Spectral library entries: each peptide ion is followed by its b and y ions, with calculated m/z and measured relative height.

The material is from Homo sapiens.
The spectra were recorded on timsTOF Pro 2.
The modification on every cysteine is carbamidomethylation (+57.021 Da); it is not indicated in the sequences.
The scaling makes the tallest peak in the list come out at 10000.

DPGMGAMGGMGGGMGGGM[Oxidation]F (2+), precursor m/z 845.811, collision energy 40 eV
mz:270.108 intensity:10000 assignment:b3
mz:313.122 intensity:7534 assignment:y2
mz:370.143 intensity:6450 assignment:y3
mz:401.149 intensity:7681 assignment:b4
mz:427.165 intensity:4783 assignment:y4
mz:484.186 intensity:6812 assignment:y5
mz:529.208 intensity:4421 assignment:b6
mz:615.227 intensity:5942 assignment:y6
mz:660.248 intensity:6812 assignment:b7
mz:672.248 intensity:4639 assignment:y7
mz:717.269 intensity:4204 assignment:b8
mz:729.269 intensity:2827 assignment:y8
mz:774.291 intensity:4421 assignment:b9
mz:786.291 intensity:3623 assignment:y9
mz:905.331 intensity:4421 assignment:b10
mz:917.331 intensity:4348 assignment:y10
mz:962.353 intensity:3333 assignment:b11
mz:974.353 intensity:1377 assignment:y11
mz:1019.374 intensity:3550 assignment:b12
mz:1031.374 intensity:3262 assignment:y12
mz:1076.396 intensity:6377 assignment:b13
mz:1162.415 intensity:2827 assignment:y13
mz:1207.436 intensity:3044 assignment:b14
mz:1321.479 intensity:6157 assignment:b16
mz:1378.501 intensity:2391 assignment:b17

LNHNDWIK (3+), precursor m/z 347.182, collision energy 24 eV
mz:260.197 intensity:6079 assignment:y2
mz:338.177 intensity:8242 assignment:y5^2
mz:406.706 intensity:6079 assignment:y6^2
mz:446.276 intensity:6479 assignment:y3
mz:463.728 intensity:9922 assignment:y7^2
mz:561.303 intensity:4800 assignment:y4
mz:594.263 intensity:6958 assignment:b5
mz:675.346 intensity:10000 assignment:y5
mz:780.342 intensity:8320 assignment:b6
mz:812.405 intensity:4319 assignment:y6

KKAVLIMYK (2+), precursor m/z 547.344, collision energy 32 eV
mz:441.217 intensity:5088 assignment:y3
mz:540.387 intensity:5430 assignment:b5
mz:653.471 intensity:6294 assignment:b6
mz:667.385 intensity:10000 assignment:y5
mz:784.511 intensity:5605 assignment:b7
mz:837.490 intensity:8105 assignment:y7
mz:947.575 intensity:4138 assignment:b8
mz:965.585 intensity:5518 assignment:y8

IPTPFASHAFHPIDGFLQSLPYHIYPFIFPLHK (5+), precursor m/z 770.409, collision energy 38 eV
mz:284.172 intensity:2666 assignment:y2
mz:312.192 intensity:8555 assignment:b3
mz:321.192 intensity:6665 assignment:y5^2
mz:397.256 intensity:8169 assignment:y3
mz:426.224 intensity:9946 assignment:b8^2
mz:494.309 intensity:5498 assignment:y4
mz:499.795 intensity:3555 assignment:y8^2
mz:603.806 intensity:7168 assignment:b11^2
mz:641.377 intensity:10000 assignment:y5
mz:706.398 intensity:5391 assignment:y11^2
mz:714.382 intensity:3389 assignment:b7
mz:754.461 intensity:5000 assignment:y6
mz:766.388 intensity:4390 assignment:b14^2
mz:794.899 intensity:5278 assignment:b15^2
mz:836.456 intensity:4944 assignment:y13^2
mz:851.441 intensity:5610 assignment:b8
mz:868.433 intensity:6724 assignment:b16^2
mz:892.998 intensity:4390 assignment:y14^2
mz:901.529 intensity:7666 assignment:y7
mz:924.975 intensity:5942 assignment:b17^2
mz:936.514 intensity:6558 assignment:y15^2
mz:998.582 intensity:5278 assignment:y8
mz:1000.543 intensity:6665 assignment:y16^2
mz:1032.521 intensity:5054 assignment:b19^2
mz:1069.547 intensity:3889 assignment:b10
mz:1089.062 intensity:5444 assignment:b20^2
mz:1130.620 intensity:3333 assignment:y18^2
mz:1159.130 intensity:3555 assignment:y19^2
mz:1161.646 intensity:3999 assignment:y9
mz:1206.605 intensity:3777 assignment:b11
mz:1219.121 intensity:2222 assignment:b22^2
mz:1274.730 intensity:3833 assignment:y10

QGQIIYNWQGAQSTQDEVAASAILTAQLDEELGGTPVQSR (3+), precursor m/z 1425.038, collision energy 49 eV
mz:262.151 intensity:4048 assignment:y2
mz:390.210 intensity:5952 assignment:y3
mz:540.314 intensity:2839 assignment:b5
mz:586.331 intensity:10000 assignment:y5
mz:687.378 intensity:4824 assignment:y6
mz:703.377 intensity:4241 assignment:b6
mz:744.400 intensity:5913 assignment:y7
mz:800.402 intensity:2257 assignment:y15^2
mz:801.421 intensity:5059 assignment:y8
mz:817.420 intensity:3152 assignment:b7
mz:907.468 intensity:4124 assignment:y17^2
mz:914.505 intensity:2568 assignment:y9
mz:964.010 intensity:3774 assignment:y18^2
mz:1003.500 intensity:1829 assignment:b8
mz:1043.045 intensity:856 assignment:y20^2
mz:1043.548 intensity:2646 assignment:y10
mz:1078.563 intensity:3074 assignment:y21^2
mz:1114.082 intensity:3347 assignment:y22^2
mz:1131.558 intensity:2839 assignment:b9
mz:1172.591 intensity:2296 assignment:y11
mz:1228.137 intensity:3657 assignment:y24^2
mz:1287.618 intensity:739 assignment:y12
mz:1387.675 intensity:3386 assignment:b12
mz:1400.702 intensity:1478 assignment:y13
mz:1474.707 intensity:1362 assignment:b13
mz:1528.760 intensity:350 assignment:y14
mz:1571.779 intensity:1790 assignment:y31^2
mz:1599.797 intensity:350 assignment:y15

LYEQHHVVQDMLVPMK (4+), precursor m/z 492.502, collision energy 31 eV
mz:277.155 intensity:385 assignment:b2
mz:278.153 intensity:3154 assignment:y2
mz:375.206 intensity:4922 assignment:y3
mz:404.690 intensity:346 assignment:b6^2
mz:406.197 intensity:1923 assignment:b3
mz:454.225 intensity:8345 assignment:b7^2
mz:474.274 intensity:8691 assignment:y4
mz:481.246 intensity:4307 assignment:y8^2
mz:503.759 intensity:4307 assignment:b8^2
mz:534.256 intensity:3730 assignment:b4
mz:567.788 intensity:3538 assignment:b9^2
mz:587.359 intensity:3076 assignment:y5
mz:625.302 intensity:10000 assignment:b10^2
mz:671.315 intensity:2808 assignment:b5
mz:718.399 intensity:1654 assignment:y6
mz:781.403 intensity:1615 assignment:y13^2
mz:808.374 intensity:2847 assignment:b6
mz:833.426 intensity:1885 assignment:y7
mz:845.424 intensity:3115 assignment:b14^2
mz:907.442 intensity:4768 assignment:b7
mz:1006.510 intensity:4038 assignment:b8
mz:1249.596 intensity:3308 assignment:b10